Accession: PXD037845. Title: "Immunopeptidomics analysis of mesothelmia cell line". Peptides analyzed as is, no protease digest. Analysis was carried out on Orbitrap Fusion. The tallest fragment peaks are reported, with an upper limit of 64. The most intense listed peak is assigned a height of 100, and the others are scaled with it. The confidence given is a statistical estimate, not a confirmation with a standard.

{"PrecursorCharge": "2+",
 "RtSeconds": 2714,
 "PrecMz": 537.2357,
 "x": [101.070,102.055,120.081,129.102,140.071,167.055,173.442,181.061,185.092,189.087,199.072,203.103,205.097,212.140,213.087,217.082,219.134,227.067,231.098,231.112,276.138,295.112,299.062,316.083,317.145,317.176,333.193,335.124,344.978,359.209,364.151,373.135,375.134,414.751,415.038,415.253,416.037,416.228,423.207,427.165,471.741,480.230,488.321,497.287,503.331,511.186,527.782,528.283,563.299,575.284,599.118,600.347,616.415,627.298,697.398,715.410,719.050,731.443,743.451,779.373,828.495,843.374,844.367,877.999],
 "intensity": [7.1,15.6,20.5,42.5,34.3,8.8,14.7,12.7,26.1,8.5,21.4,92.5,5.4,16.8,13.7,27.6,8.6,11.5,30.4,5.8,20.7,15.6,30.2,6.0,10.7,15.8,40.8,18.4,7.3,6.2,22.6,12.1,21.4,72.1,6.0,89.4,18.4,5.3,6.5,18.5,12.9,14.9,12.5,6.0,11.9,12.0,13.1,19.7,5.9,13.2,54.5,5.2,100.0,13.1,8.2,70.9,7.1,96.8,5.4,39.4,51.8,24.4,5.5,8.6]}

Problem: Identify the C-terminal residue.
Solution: W = tryptophan.

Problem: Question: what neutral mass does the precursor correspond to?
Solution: From (m/z − 1.00728) × 2 we get 1072.457 Da.

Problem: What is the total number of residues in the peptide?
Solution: Peptide length = 8 residues.

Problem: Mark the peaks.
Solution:
205.097 y1 +W
333.193 y2 +K
480.230 y3 +M[Oxidation]
627.298 y4 +F
843.374 y6 +SE
231.098 b2 +TE
416.228 y3-CH4SO
563.299 y4-CH4SO
779.373 y6-CH4SO
213.087 b2-H2O
203.103 a2
102.055 immonium E
120.081 immonium F

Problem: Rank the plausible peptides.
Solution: TESEFM[Oxidation]KW
Estimated confidence: 0.99

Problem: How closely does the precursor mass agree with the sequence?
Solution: Theoretical m/z = 537.2341, thus error = +3.1 ppm.